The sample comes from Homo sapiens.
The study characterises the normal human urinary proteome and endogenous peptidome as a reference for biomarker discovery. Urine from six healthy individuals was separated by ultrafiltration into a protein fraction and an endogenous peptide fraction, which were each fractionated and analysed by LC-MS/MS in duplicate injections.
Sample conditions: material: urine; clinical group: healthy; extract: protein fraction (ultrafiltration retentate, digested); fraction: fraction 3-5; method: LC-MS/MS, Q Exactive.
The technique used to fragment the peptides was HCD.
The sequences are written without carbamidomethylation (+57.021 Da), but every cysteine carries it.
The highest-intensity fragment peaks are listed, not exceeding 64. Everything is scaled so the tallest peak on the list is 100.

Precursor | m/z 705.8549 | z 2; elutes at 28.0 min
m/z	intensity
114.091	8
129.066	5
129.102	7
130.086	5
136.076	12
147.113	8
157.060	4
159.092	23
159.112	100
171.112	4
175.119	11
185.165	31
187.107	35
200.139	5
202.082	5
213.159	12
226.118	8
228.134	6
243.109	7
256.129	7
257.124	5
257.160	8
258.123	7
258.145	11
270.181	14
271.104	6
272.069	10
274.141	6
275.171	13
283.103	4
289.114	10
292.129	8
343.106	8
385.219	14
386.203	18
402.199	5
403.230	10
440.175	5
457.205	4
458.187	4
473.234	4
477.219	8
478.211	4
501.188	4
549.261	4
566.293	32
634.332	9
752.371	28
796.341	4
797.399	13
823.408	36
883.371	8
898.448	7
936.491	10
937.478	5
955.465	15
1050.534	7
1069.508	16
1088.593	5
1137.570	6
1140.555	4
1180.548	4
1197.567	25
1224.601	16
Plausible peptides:
#1 SVSSNLAWYQQK | confident, 99%
PTMs: none | Chemical formula: C63H95N17O20 | Explained intensity: 65% | Cleavages seen: 10 of 11 | Residues the ladder does not order: S1-V2
Explained peaks:
ion	m/z
y1-H2O	129.102
y1-NH3	130.086
Y immonium	136.076
y1	147.113
W immonium	159.092
a2	159.112
b2	187.107
NL-CO internal	200.139
SN internal	202.082
NL internal	228.134
b3-H2O	256.129
QQ internal	257.124
y2-H2O	257.160
AW internal	258.123
y2-NH3	258.145
SSN-H2O internal	271.104
b3	274.141
y2	275.171
SSN internal	289.114
YQ internal	292.129
y3-H2O	385.219
y3-NH3	386.203
SSNL internal	402.199
y3	403.230
b5-H2O	457.205
b5-NH3	458.187
WYQ internal	478.211
y4-NH3	549.261
y4	566.293
y5	752.371
y6	823.408
y7	936.491
y8	1050.534
y9	1137.570
y10	1224.601